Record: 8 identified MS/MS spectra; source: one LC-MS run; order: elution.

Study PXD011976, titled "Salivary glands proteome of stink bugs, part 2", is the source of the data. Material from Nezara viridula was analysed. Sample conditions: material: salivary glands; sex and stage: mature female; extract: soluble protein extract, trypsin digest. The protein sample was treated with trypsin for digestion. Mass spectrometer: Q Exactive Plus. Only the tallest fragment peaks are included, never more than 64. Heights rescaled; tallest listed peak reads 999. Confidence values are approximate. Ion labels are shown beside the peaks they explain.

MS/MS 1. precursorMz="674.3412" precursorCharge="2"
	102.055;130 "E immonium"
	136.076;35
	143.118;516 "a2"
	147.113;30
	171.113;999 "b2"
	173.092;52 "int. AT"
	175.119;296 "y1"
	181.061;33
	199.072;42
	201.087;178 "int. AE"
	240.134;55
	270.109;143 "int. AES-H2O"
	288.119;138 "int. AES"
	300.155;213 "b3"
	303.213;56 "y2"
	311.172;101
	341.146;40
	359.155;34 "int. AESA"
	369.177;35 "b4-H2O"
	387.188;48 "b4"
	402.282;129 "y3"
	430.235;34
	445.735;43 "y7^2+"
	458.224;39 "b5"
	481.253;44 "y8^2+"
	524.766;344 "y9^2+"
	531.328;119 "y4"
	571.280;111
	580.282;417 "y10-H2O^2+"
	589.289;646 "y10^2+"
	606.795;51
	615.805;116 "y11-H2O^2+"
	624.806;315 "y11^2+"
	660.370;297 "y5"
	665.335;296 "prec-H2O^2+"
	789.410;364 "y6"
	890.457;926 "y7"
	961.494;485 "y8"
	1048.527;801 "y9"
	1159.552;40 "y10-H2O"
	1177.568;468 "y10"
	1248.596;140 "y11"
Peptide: VAESATEEEVKR
Est. probability: 0.99
Other contenders: nothing close

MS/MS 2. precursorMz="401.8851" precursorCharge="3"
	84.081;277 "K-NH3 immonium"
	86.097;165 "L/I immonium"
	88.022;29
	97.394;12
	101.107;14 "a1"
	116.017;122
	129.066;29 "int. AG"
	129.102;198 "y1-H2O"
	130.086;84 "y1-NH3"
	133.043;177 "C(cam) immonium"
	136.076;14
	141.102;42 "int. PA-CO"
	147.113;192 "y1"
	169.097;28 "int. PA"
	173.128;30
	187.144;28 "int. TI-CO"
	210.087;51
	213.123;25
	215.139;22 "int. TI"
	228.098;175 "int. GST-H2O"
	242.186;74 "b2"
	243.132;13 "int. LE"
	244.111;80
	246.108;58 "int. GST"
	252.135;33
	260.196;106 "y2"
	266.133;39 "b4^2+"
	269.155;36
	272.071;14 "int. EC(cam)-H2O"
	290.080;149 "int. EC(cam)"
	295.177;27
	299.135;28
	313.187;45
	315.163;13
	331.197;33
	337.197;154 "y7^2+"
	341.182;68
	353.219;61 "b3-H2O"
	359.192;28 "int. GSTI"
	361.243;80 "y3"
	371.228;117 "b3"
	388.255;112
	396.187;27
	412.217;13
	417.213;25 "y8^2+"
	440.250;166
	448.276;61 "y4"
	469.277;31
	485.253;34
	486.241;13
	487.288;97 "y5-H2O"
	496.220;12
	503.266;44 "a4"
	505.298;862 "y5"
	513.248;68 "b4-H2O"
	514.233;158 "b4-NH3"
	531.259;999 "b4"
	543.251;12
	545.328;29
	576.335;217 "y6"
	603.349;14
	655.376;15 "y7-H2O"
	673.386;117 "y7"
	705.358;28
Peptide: KLEC(cam)PAGSTIK
Est. probability: 0.99
Other contenders: nothing close

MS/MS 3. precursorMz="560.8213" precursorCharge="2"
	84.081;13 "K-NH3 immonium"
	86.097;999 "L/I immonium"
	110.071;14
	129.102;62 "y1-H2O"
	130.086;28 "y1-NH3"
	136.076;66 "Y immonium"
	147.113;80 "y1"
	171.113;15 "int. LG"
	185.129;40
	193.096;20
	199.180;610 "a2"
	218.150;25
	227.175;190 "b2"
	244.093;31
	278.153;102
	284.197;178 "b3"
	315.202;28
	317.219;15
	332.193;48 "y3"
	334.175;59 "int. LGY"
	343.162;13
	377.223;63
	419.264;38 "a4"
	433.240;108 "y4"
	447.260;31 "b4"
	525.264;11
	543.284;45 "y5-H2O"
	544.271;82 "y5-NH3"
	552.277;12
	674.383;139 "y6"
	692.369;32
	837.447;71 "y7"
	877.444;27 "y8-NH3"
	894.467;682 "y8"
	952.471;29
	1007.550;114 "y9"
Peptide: ILGYIQTGQK
Est. probability: 0.99
Other contenders: nothing close

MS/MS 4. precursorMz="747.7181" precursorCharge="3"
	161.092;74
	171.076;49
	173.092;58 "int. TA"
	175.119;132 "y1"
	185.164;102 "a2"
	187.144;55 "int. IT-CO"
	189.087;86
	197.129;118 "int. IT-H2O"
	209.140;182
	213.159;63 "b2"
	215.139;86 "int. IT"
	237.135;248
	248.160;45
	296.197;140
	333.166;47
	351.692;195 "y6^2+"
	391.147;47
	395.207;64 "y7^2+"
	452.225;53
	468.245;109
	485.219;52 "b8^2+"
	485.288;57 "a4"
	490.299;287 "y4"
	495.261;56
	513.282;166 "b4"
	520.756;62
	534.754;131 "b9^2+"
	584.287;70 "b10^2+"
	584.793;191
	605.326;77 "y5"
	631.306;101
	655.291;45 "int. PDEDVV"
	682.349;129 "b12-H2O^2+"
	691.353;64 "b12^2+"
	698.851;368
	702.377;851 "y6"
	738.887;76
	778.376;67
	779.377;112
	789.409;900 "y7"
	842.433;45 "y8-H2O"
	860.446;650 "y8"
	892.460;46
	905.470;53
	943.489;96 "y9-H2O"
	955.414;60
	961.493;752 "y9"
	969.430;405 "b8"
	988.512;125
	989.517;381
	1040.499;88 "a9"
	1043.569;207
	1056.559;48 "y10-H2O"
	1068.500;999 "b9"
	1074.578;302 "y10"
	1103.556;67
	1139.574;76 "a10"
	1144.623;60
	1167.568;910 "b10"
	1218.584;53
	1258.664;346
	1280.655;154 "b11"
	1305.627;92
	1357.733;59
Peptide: VIYHPDEDVVITASPDTTIR
Est. probability: 0.99
Other contenders: nothing close
Further peaks fit a co-eluting peptide: TSSDNPLFYGYTK/2 at m/z 746.85, with b2 189.09, y2 248.16, b4 391.15, y4 468.25, y5 631.31, y6 778.38, y8 988.51

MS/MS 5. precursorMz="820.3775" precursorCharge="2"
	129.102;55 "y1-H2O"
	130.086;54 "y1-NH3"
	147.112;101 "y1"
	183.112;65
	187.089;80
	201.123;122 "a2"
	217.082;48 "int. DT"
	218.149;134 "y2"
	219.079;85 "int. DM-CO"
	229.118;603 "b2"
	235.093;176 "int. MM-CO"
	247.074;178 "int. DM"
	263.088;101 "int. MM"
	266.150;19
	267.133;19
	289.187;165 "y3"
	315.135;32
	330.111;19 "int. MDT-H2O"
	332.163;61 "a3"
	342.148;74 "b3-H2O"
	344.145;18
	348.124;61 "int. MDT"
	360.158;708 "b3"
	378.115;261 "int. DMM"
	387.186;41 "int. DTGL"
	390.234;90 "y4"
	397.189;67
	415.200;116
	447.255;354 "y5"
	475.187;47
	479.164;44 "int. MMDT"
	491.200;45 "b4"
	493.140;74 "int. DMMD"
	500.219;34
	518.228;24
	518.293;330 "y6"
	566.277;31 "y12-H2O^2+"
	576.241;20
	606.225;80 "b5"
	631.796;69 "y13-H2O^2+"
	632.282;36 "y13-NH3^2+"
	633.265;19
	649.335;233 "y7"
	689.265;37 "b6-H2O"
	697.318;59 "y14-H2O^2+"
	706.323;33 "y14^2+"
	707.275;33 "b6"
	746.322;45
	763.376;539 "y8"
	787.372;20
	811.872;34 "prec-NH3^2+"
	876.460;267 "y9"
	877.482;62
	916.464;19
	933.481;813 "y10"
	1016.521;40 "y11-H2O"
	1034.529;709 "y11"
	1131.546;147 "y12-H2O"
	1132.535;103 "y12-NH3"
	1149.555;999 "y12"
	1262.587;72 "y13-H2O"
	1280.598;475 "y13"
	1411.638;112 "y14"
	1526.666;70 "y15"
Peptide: LDMMDTGLNMAGTAAK
Est. probability: 0.99
Other contenders: nothing close

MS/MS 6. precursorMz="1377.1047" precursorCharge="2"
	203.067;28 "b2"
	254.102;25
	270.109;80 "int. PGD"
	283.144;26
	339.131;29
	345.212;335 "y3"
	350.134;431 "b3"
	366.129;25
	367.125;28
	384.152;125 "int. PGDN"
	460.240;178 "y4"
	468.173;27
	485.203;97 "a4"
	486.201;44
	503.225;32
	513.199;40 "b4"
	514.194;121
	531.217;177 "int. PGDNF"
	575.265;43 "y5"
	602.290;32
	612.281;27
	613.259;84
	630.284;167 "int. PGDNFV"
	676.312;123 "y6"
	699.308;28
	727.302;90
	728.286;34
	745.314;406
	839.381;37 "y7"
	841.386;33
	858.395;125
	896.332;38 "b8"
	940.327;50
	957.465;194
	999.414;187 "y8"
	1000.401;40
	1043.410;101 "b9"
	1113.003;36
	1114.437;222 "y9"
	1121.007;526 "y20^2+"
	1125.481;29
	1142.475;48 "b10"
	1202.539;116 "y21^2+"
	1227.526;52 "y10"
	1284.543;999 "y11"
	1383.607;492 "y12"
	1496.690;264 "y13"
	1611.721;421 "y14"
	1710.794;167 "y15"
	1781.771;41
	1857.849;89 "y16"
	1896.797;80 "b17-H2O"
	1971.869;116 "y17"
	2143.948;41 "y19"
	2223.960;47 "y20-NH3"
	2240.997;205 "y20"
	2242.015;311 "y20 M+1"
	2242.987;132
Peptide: SDFYPGDNFVDIVGLDC(cam)YTDDPTK
Est. probability: 0.99
Other contenders: nothing close

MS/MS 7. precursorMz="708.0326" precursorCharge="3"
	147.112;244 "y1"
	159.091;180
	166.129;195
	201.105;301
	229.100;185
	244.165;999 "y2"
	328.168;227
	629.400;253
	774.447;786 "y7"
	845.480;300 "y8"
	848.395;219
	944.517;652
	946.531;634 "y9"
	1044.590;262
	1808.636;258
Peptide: LTFPGGC(cam)LIGC(cam)TAGFLNVPK
Est. probability: 0.90
Other contenders: nothing close

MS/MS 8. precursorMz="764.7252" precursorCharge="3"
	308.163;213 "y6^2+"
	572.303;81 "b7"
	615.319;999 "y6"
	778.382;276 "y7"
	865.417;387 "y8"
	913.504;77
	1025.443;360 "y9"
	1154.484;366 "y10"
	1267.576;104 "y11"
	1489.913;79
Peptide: STGAALAIAVGLLEC(cam)SYPNTGAR
Est. probability: 0.90
Other contenders: nothing close